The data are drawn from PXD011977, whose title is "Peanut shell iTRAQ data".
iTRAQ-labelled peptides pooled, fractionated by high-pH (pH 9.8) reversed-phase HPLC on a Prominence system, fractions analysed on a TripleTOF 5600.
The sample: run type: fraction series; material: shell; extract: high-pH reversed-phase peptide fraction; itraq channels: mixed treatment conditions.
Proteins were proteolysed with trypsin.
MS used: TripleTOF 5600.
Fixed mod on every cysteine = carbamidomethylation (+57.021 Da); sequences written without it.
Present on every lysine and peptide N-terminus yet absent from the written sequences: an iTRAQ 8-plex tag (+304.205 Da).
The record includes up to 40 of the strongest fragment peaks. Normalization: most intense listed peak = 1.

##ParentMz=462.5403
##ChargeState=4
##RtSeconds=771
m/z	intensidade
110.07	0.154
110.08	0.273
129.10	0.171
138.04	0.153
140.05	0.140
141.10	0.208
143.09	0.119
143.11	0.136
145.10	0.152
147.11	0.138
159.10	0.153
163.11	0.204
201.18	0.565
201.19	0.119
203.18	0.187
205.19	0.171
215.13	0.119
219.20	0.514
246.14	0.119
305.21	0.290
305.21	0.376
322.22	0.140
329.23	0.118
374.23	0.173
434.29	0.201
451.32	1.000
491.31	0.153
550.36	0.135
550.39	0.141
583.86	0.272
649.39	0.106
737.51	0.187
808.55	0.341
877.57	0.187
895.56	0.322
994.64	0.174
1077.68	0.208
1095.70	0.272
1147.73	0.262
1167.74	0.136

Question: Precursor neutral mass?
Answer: Result 1846.132 Da; calc: (m/z − 1.00728) × 4.

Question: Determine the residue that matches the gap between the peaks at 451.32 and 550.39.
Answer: Difference 99.07, in line with valine (V) (residue mass 99.07).

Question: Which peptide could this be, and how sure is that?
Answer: KASVTAMVK
How sure: 99%

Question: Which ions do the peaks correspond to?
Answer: 451.32 y1, 550.39 y2, 737.51 b1, 808.55 b2, 994.64 b4, 1095.70 b5, 649.39 b7²⁺, 434.29 y1-NH3, 877.57 b3-H2O, 1077.68 b5-H2O, 305.21 intact tag